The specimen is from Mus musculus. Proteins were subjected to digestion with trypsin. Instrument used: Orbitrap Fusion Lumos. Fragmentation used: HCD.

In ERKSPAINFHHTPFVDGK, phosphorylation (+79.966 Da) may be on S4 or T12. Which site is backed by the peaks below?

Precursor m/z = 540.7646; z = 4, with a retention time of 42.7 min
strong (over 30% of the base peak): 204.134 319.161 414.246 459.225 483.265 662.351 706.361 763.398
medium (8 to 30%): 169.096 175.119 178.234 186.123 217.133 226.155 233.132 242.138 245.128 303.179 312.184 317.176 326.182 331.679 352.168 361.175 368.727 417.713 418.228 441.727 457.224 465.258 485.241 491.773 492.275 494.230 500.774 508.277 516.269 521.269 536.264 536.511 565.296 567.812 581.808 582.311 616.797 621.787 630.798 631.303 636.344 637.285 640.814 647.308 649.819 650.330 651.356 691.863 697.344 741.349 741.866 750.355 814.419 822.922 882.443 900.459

site: S4 | peptide: ERKS(+79.97)PAINFHHTPFVDGK. S4 fits y12^2 at 706.361, y7 at 763.398 and y8 at 900.459; the alternative, T12, fails to.

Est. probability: 98%
Fragment matches:
mz,ion
204.134,y2
662.351,y6
414.246,b3
483.265,b4-H3PO4
319.161,y3
763.398,y7
706.361,y12^2
459.225,PFVD internal
326.182,b6-H3PO4^2
418.228,y4
245.128,PF internal
331.679,y6^2
565.296,y5
900.459,y8
640.814,y11-H2O^2
631.303,b10^2 13C
516.269,precursor-H3PO4^4
186.123,y2-H2O
217.133,PF-CO internal
536.511,precursor-NH3^4
169.096,PA internal
441.727,y8-H2O^2
630.798,b10^2
621.787,b10-H2O^2
882.443,y8-H2O
650.330,b11-H3PO4^2
649.819,y11^2
242.138,b4-H3PO4^2
822.922,b14-H3PO4^2
581.808,b10-H3PO4^2
536.264,precursor-H2O^4
651.356,b6-H3PO4